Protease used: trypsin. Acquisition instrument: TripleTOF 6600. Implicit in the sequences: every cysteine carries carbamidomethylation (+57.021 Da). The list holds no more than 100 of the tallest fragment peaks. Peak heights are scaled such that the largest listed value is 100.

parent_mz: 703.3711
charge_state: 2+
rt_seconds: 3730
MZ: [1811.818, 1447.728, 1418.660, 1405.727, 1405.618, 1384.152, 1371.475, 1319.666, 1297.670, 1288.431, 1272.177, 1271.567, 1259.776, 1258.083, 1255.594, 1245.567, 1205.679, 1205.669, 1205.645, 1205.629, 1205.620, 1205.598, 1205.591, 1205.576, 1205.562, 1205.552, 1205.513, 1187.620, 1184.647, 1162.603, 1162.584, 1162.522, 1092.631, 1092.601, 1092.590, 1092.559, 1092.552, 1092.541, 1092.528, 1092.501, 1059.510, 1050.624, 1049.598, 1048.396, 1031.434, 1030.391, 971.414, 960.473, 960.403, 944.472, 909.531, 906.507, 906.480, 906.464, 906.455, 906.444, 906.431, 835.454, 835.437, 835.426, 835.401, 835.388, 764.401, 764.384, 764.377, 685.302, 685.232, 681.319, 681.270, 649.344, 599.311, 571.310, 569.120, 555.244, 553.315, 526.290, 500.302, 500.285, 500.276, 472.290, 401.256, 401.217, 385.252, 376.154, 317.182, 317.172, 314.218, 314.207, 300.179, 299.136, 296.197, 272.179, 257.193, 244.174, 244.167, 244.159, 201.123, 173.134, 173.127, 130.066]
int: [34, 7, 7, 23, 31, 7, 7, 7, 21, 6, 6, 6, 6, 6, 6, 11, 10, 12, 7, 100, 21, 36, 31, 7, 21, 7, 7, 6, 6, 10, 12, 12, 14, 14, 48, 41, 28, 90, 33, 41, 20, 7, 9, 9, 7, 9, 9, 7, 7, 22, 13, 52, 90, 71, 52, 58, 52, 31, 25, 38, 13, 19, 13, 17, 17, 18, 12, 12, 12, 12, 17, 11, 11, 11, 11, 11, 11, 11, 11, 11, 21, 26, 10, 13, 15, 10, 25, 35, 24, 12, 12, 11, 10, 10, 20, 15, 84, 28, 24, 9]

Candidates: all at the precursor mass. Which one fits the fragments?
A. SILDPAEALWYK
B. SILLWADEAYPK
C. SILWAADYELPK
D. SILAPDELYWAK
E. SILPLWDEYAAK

C = SILWAADYELPK. The b and y ions that match come to 5 for A, 6 for B, 11 for C, 5 for D and 4 for E.

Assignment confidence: 0.99
Peak annotations: 173.127 a2; 201.123 b2; 244.167 y2; 296.197 b3-H2O; 314.207 b3; 472.290 a4; 500.285 b4; 553.315 b5-H2O; 649.344 y5; 764.384 y6; 835.426 y7; 906.455 y8; 1092.541 y9; 1162.584 b10; 1187.620 y10-H2O; 1205.620 y10; 1405.727 precursor